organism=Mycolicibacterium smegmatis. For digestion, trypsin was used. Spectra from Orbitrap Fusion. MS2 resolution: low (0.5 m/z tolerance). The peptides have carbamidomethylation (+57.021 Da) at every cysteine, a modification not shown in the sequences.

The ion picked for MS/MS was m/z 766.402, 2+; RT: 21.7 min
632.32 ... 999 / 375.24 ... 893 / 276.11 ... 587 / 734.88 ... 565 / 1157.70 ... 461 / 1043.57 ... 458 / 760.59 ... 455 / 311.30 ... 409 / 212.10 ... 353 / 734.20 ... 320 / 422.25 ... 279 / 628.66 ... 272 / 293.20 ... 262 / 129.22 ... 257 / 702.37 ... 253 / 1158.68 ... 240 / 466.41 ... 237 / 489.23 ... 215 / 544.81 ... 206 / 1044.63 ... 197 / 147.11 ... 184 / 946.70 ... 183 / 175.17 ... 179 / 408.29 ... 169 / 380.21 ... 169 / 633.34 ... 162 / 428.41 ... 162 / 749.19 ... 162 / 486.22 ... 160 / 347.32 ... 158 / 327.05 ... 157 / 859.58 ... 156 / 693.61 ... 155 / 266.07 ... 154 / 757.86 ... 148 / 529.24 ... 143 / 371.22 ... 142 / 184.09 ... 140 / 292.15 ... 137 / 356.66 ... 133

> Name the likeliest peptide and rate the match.
  M[Oxidation]KVNPSVKPICDK	99%

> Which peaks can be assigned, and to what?
ion	m/z
y1-H2O	129.22
y1	147.11
b2	276.11
a3	347.32
b3	375.24
y3	422.25
b4	489.23
y5	632.32
y5 iso1	633.34
y6	760.59
y7	859.58
y9	1043.57
y9 iso1	1044.63
y10	1157.70
y10 iso1	1158.68